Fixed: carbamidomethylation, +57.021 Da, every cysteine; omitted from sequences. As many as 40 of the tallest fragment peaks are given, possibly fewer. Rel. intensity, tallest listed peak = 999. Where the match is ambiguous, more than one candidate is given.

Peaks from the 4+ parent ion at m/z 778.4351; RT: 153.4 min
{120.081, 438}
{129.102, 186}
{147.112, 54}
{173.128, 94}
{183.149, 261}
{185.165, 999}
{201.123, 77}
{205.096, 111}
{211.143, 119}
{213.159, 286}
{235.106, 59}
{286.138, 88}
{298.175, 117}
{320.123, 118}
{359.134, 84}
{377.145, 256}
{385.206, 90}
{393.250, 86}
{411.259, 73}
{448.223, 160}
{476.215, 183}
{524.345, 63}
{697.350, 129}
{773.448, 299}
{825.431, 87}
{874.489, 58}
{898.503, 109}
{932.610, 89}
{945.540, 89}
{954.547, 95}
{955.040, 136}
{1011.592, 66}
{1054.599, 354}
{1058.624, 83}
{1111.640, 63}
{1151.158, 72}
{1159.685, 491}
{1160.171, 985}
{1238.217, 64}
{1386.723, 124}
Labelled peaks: no assignments
Candidate sequences: unassigned

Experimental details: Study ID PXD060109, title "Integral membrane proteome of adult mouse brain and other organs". Material from Mus musculus was analysed. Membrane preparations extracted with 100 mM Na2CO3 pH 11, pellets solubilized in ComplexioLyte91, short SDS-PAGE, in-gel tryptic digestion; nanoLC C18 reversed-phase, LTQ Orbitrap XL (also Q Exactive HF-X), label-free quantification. Sample details: genotype: wild type; material: spleen; extract: integral membrane fraction (carbonate-extracted); time: adult. Protease: trypsin.